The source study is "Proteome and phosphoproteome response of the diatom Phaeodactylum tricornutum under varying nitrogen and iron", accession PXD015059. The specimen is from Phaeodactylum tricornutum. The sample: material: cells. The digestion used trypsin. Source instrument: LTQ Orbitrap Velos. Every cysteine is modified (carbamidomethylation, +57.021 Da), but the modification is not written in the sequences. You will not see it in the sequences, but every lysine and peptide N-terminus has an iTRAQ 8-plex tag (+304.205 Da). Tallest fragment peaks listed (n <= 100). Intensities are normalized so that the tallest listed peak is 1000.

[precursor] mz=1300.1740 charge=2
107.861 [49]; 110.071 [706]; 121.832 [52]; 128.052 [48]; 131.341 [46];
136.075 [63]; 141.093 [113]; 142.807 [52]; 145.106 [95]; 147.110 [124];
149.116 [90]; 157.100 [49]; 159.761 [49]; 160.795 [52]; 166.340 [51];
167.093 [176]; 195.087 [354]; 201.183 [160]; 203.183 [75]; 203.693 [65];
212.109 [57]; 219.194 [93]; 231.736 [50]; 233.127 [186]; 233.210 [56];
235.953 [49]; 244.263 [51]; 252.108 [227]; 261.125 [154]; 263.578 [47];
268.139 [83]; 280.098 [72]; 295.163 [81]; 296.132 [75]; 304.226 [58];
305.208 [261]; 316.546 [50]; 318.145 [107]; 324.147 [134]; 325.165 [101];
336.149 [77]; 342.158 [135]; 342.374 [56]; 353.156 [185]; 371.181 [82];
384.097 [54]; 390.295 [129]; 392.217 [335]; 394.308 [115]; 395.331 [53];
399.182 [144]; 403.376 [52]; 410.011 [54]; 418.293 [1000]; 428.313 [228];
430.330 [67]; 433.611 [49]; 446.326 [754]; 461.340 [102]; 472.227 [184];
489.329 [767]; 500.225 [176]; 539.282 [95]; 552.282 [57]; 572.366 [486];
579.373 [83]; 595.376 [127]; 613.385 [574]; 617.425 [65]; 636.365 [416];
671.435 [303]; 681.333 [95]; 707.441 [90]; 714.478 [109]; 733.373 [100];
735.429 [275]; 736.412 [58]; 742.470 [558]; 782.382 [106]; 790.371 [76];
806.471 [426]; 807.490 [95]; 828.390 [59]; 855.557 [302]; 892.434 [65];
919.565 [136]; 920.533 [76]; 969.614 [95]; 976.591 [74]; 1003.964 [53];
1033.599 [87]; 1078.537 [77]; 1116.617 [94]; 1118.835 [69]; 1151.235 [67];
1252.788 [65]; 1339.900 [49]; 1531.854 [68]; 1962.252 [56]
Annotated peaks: 295.16 y2 | 392.22 y3 | 539.28 y4 | 733.37 y6 | 790.37 y7 | 418.29 b1 | 489.33 b2 | 636.37 b3 | 735.43 b4 | 806.47 b5 | 919.57 b6 | 976.59 b7 | 1033.60 b8 | 572.37 b3-CH4SO | 671.44 b4-CH4SO | 742.47 b5-CH4SO | 855.56 b6-CH4SO | 390.30 a1 | 461.34 a2 | 707.44 a4 | 252.11 internal GHG | 296.13 internal TGH | 318.15 internal AM[+15.9949]V | 353.16 internal TGHG | 110.07 immonium H | 136.08 immonium Y
Possible identities:
1) LAM[+15.9949]VAIGGM[+15.9949]VTGSAITGHGFPYL (very strong, 99%)
Modified residues: oxidation on M3 and oxidation on M9
Molecular formula: C110[13C]7H187N28[15N]O33S2
Precursor error: -6.1 ppm
Matched intensity: 48%
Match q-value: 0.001
Source protein: Uncharacterized protein (PTTT1_LOCUS15981, A0A8J9SJA6)
Species: Phaeodactylum tricornutum
Residues whose order the peaks leave open: M9-T16, H18-G19, Y22-L23